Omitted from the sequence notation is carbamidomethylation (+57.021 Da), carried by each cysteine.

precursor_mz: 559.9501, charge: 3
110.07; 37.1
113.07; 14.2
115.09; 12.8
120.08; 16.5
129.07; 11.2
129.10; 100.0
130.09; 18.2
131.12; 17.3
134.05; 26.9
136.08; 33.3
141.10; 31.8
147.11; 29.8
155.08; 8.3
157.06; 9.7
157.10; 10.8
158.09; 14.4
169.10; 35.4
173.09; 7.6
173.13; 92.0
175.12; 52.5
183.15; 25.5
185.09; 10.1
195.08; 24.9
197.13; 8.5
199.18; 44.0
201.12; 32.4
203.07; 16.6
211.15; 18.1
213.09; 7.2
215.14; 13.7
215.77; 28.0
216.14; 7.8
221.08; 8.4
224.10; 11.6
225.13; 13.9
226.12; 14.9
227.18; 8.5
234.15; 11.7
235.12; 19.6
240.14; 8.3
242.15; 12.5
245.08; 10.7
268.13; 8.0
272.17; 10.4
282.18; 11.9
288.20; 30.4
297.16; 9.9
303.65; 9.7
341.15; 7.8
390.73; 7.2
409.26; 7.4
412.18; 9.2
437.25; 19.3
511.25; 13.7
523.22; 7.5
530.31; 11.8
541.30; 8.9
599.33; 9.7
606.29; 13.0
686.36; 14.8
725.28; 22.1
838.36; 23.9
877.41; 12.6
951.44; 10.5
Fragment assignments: y1+ 175.12; y2+ 272.17; y5+ 599.33; y6+ 686.36; b2+ 213.09; b4+ 341.15; b5+ 412.18; b6+ 511.25; y1-NH3+ 158.09; b2-H2O+ 195.08; a2+ 185.09
Putative peptide: DPGAAVPGAANASAQQPR (strong, 90%)
Chemical formula: C69H112N24O25; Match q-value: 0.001; Source protein: Protein-lysine 6-oxidase (LOX, P28300); Protein positions: 71-88; Organism: Homo sapiens; Neutral mass: 1676.828 Da; Residues whose order the peaks leave open: D1-P2, G3-A4, P7-A12, A14-Q16

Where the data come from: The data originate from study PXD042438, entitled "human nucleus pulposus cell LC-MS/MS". The origin of the sample is Homo sapiens. Sample conditions: material: nucleus pulposus cells; extract: co-immunoprecipitate, SDS-PAGE in-gel digest. Enzyme: trypsin. Tandem mass spectra were obtained on Q Exactive by means of HCD fragmentation.